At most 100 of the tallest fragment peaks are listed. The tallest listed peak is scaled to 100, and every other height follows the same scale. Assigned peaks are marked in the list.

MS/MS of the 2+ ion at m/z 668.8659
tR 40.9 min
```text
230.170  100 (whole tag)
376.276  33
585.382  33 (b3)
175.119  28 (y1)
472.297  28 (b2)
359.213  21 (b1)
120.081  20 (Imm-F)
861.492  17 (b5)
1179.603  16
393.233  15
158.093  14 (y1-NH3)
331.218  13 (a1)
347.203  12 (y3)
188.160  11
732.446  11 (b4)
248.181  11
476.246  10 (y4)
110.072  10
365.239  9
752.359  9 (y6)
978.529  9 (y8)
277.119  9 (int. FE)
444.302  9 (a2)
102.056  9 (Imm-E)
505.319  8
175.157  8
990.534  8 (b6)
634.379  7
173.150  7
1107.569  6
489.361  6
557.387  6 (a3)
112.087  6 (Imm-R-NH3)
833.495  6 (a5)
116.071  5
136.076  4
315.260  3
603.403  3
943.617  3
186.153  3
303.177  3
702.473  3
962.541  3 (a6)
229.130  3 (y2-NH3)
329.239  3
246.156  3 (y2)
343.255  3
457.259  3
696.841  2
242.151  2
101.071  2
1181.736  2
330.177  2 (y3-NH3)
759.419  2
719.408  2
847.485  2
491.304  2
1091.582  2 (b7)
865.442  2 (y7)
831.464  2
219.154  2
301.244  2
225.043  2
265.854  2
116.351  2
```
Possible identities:
- [TMT6plex]-ELIFEETAR (99%)
Modified residues: a TMT 6/10/11-plex tag on the N-terminus
Chemical formula: C57[13C]4H98N13[15N]O19
Calculated monoisotopic mass: 1335.7237 Da
Mass error: -4.8 ppm
Explained intensity: 65%
Observed mass: 1335.717 Da

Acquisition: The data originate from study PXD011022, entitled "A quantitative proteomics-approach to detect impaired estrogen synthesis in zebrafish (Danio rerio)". Sample species: Danio rerio. Digestion: trypsin. Measured on Q Exactive.